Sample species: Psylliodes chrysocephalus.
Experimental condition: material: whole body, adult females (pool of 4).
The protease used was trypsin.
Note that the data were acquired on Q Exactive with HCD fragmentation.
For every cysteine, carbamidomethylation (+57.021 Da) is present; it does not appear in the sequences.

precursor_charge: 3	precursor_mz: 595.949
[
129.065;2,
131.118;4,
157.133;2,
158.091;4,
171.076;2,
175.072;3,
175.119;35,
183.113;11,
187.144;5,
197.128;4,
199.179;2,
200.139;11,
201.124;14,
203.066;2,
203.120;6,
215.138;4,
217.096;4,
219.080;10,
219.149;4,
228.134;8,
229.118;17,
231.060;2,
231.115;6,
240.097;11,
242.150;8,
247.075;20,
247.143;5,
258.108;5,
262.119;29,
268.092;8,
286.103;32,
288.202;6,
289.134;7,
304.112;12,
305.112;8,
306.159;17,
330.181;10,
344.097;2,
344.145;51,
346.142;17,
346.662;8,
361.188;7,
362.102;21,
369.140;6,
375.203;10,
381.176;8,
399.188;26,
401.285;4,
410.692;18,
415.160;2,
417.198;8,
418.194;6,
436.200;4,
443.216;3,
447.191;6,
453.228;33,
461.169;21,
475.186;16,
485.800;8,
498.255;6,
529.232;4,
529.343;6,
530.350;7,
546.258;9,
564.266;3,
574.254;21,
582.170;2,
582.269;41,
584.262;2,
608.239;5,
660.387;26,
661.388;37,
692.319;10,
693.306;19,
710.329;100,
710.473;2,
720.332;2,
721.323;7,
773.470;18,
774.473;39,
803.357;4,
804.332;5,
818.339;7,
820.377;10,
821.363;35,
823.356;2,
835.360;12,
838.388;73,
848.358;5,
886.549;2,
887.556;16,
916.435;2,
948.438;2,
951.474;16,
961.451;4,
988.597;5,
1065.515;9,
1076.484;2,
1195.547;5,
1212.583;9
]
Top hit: LDDMVFNIQQEFMR - 99%
Molecular formula: C78H120N20O24S2; Matched intensity: 67%; Bond coverage: 12 of 13; From protein: Mitochondrial-processing peptidase subunit beta (PSYICH_LOCUS8300, A0A9P0CSJ0); Protein positions: 363-376; Measured neutral mass: 1784.825 Da; Residues the ladder does not order: L1-D2
Annotated peaks:
y1-17	158.09
y1	175.12
int NI-28	200.14
a2	201.12
int DD-28	203.07
int MV-28	203.12
int DM-28	219.08
int VF-28	219.15
int NI	228.13
b2	229.12
int DD	231.06
int MV	231.12
int QE-18	240.10
int IQ	242.15
int DM	247.08
int VF	247.14
int QE	258.11
int FN	262.12
y2-17	289.13
y2	306.16
b3	344.15
int DMV	346.14
y5-18^2+	346.66
int VFN	361.19
int DDM	362.10
int FNI	375.20
y6-18^2+	410.69
y3-17	436.20
a4	447.19
y3	453.23
int DDMV	461.17
b4	475.19
a5	546.26
y4-18	564.27
b5	574.25
y4	582.27
y5-18	692.32
y5-17	693.31
y5	710.33
b6	721.32
b7-17	818.34
y6-18	820.38
y6-17	821.36
b7	835.36
y6	838.39
y7	951.47
y8	1065.52
y9-17	1195.55
y9	1212.58